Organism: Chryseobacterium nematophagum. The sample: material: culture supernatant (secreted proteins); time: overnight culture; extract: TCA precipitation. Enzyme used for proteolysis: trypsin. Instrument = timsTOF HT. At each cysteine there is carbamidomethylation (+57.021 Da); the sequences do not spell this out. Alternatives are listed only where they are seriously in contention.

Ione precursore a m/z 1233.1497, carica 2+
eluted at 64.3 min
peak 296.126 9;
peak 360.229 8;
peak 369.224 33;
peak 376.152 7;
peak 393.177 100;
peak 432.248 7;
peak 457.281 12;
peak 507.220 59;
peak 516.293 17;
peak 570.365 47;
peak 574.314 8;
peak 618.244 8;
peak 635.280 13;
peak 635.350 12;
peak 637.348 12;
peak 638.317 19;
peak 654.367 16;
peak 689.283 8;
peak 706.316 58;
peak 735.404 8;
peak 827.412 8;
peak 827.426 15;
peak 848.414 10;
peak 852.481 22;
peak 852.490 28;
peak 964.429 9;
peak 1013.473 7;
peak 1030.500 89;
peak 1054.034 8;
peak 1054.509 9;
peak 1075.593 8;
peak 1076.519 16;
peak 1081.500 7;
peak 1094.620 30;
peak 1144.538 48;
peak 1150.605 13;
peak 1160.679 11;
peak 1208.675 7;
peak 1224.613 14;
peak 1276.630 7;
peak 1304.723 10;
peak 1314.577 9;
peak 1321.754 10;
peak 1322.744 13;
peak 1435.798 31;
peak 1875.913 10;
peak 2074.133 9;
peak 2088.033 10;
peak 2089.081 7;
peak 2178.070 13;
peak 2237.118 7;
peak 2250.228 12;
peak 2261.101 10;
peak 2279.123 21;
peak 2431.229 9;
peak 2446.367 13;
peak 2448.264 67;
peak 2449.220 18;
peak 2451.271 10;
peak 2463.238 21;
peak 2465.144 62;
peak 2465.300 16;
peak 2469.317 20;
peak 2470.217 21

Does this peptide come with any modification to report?
None to report.

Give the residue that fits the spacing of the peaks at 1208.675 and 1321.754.
A difference of 113.079 is observed; it matches leucine or isoleucine (L/I), residue mass 113.084.

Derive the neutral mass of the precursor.
2464.285 Da, from (m/z − 1.00728) × 2.

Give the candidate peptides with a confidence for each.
{"FVLPIPQDAINLNPNIAQNPNY": "99%"}

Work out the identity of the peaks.
m/z 296.13: y2
m/z 360.23: b3
m/z 376.15: y3-NH3
m/z 393.18: y3
m/z 457.28: b4
m/z 507.22: y4
m/z 570.37: b5
m/z 635.28: y5
m/z 689.28: y6-NH3
m/z 706.32: y6
m/z 1013.47: y9-NH3
m/z 1030.50: y9
m/z 1094.62: b10
m/z 1144.54: y10
m/z 1208.68: b11
m/z 1304.72: b12-NH3
m/z 1321.75: b12
m/z 1435.80: b13
m/z 2088.03: y19-H2O
m/z 2465.30: prec

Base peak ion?
It is y3 at m/z 393.177: the last 3 residues (PNY), charge 1+.